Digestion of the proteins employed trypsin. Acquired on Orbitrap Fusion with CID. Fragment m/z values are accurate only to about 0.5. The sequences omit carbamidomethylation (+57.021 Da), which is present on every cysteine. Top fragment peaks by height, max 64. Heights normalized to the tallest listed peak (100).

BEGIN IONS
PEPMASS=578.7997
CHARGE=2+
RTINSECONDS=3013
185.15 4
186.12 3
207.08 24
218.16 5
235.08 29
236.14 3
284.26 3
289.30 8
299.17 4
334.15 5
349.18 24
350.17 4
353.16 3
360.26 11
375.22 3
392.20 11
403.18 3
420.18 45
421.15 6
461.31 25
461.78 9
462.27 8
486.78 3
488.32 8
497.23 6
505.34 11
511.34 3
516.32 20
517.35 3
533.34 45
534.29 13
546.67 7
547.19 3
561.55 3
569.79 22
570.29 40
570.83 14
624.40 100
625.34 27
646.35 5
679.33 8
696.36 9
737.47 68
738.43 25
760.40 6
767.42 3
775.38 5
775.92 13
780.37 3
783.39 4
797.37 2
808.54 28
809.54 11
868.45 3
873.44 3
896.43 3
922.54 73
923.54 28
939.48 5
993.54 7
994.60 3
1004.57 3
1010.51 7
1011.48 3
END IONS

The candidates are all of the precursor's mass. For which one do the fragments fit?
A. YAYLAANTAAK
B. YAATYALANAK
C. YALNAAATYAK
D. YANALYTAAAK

The answer is D.

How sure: almost certain
Identified fragments:
* 207.08 = a2
* 218.16 = y2
* 235.08 = b2
* 289.30 = y3
* 349.18 = b3
* 350.17 = b3 isotope
* 360.26 = y4
* 392.20 = a4
* 403.18 = b4-17
* 420.18 = b4
* 421.15 = b4 isotope
* 461.31 = y5
* 461.78 = y9(2+)
* 505.34 = a5
* 516.32 = b5-17
* 517.35 = b5-17 isotope
* 533.34 = b5
* 534.29 = b5 isotope
* 570.29 = precursor-18(2+)
* 624.40 = y6
* 625.34 = y6 isotope
* 679.33 = b6-17
* 696.36 = b6
* 737.47 = y7
* 738.43 = y7 isotope
* 780.37 = b7-17
* 797.37 = b7
* 808.54 = y8
* 809.54 = y8 isotope
* 868.45 = b8
* 922.54 = y9
* 923.54 = y9 isotope
* 939.48 = b9
* 1010.51 = b10
* 1011.48 = b10 isotope